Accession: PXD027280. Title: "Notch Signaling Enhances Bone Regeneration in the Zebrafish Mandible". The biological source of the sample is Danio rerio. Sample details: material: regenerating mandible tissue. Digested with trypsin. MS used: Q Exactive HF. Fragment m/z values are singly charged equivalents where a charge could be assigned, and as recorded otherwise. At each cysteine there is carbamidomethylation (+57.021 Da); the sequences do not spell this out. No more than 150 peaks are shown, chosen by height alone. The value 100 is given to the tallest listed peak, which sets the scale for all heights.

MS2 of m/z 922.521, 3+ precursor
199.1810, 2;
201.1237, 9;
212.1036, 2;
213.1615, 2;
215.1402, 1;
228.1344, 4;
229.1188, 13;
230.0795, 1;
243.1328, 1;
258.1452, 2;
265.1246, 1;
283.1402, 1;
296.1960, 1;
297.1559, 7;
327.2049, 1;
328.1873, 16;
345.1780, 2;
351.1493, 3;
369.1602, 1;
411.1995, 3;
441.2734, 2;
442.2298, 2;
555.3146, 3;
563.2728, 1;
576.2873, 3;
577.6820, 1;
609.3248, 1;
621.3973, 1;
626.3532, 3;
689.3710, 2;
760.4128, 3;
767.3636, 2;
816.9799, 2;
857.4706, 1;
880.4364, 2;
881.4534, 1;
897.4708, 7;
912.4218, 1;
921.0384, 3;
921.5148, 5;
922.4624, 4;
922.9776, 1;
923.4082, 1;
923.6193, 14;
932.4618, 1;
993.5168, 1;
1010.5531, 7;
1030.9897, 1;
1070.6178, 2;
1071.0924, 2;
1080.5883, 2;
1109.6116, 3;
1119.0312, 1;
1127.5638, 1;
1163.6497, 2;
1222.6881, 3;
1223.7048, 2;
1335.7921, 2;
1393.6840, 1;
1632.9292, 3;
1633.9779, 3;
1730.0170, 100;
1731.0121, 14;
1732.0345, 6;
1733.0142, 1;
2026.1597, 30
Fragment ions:
576.2873 y4
689.3710 y5 +L
760.4128 y6 +A
897.4708 y7 +H
1010.5531 y8 +L
1109.6116 y9 +V
1222.6881 y10 +L
1335.7921 y11 +L
1632.9292 y14 +PLS
816.9799 y14^2+
1730.0170 y15 +P
2026.1597 y18 +PAQ
1070.6178 y19^2+ +N
229.1188 b2 +DI
328.1873 b3 +V
441.2734 b4 +I
555.3146 b5 +N
626.3532 b6 +A
880.4364 y7-17
993.5168 y8-17
609.3248 b6-17
201.1237 a2
212.1036 internal NP
213.1615 internal IV
228.1344 internal IN
283.1402 internal ANP
297.1559 internal PAQ
327.2049 internal VIN
411.1995 internal NPAQ
621.3973 internal PPLSLL
1731.0121 y15 M+1
Suggested sequence: DIVINANPAQPPLSLLVLHALLCQR [confident]
Chemical formula: C124H209N35O34S
Theoretical neutral mass: 2764.5422 Da
Cleavages seen: 16 of 24
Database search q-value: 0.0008
Protein match: Aminoacyl tRNA synthase complex-interacting multifunctional protein 2 (aimp2, Q7T3C0)
Protein positions: 121-145
Order not shown by the fragments: D1-I2, P8-Q10, P12-S14, L22-R25